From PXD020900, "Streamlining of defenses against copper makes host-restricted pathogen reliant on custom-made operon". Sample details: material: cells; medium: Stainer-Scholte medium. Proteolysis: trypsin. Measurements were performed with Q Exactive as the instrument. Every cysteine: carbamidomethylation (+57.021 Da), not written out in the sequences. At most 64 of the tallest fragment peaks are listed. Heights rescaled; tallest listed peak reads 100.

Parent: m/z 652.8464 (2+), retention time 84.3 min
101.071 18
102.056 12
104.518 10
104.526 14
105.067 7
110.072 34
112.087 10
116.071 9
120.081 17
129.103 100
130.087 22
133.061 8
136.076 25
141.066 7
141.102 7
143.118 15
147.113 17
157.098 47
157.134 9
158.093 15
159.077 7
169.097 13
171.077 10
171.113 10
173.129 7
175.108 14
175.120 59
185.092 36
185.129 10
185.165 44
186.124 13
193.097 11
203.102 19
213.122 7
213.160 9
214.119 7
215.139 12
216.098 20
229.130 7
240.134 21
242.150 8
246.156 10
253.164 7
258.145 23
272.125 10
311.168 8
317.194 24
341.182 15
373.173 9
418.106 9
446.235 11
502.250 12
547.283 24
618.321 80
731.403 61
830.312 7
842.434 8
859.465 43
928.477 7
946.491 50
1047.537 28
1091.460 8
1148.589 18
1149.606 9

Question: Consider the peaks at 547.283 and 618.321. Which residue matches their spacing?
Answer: Difference 71.038, in line with alanine (A) (residue mass 71.037).

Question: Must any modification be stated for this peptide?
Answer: No.

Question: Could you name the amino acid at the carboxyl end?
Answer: Residue: arginine (R).

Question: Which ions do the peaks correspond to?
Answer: y(1) +R (175.12), y(2) +A (246.16), y(3) +A (317.19), y(4) +E (446.24), y(5) +T (547.28), y(6) +A (618.32), y(7) +L (731.40), y(9) +SQ (946.49), y(10) +T (1047.54), y(11) +T (1148.59), b(2) +GV (157.10), b(3) +T (258.15), b(9) (859.47), y(1)-NH3 (158.09), y(2)-NH3 (229.13), y(9)-H2O (928.48), b(3)-H2O (240.13), b(4)-H2O (341.18), b(9)-NH3 (842.43), a(2) (129.10), internal LA-CO (157.13), internal TT-CO (175.11), internal TT-H2O (185.09), internal LA (185.13), internal TT (203.10), internal SQ (216.10), internal QL (242.15), internal EAA (272.13), internal ATEA (373.17), Imm-Q (101.07), Imm-E (102.06), Imm-R-NH3 (112.09)

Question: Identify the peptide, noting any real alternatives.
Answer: GVTTSQLATEAAR (confidence 0.99)